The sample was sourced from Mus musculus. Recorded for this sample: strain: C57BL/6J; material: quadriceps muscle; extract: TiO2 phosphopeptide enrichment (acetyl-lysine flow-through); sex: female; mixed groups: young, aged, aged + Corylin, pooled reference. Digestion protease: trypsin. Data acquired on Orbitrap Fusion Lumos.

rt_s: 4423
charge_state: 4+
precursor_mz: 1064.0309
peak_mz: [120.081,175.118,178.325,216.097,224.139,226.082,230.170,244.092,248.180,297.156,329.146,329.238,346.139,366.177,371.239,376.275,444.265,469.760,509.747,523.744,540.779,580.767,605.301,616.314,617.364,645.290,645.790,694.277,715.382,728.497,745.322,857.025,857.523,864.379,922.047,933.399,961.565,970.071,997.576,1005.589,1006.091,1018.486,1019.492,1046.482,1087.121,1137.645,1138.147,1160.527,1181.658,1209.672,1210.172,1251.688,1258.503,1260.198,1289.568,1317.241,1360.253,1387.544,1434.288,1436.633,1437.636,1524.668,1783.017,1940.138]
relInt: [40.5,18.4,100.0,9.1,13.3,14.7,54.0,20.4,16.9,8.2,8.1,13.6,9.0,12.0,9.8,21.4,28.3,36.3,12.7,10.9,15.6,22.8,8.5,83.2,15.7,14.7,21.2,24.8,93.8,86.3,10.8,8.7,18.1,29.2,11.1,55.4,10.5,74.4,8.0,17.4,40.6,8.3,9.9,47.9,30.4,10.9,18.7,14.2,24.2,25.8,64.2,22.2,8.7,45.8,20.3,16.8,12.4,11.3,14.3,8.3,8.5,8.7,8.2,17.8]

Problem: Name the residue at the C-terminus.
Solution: Residue: arginine (R).

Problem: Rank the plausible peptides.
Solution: (+229.16)-VDGDVC(+45.99)S(+79.97)LNEFSITGSTYAPEGEVLK(+229.16)NDK(+229.16)PVR
Estimated confidence: 0.99

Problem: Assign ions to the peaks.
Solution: Imm-F at 120.081, y1 at 175.118, internal NE-CO at 216.097, internal NE-H2O at 226.082, cleaved tag at 230.170, internal NE at 244.092, b1 at 329.238, y3 at 371.239, b2 at 444.265, b4 at 616.314, b5 at 715.382, y4 at 728.497, y11 2+ at 857.025, b6 at 864.379, b7-H3PO4 at 933.399, y13-NH3 2+ at 961.565, y13 2+ at 970.071, y14 2+ at 1005.589, y14 2+ 13C at 1006.091, b8-H3PO4 at 1046.482, y15 2+ at 1087.121, y16 2+ at 1137.645, y16 2+ 13C at 1138.147, b9-H3PO4 at 1160.527, y18 2+ at 1209.672, y18 2+ 13C at 1210.172, y19-NH3 2+ at 1251.688, b9 at 1258.503, y19 2+ at 1260.198, b10-H3PO4 at 1289.568, y21 2+ at 1360.253, b10 at 1387.544, b11-H3PO4 at 1436.633, b11-H3PO4 13C at 1437.636

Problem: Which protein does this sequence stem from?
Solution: Sarcoplasmic/endoplasmic reticulum calcium ATPase 1 (Atp2a1, Q8R429), residues 372 to 403.

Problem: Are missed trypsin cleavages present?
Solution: The number of missed sites is 1: after K26.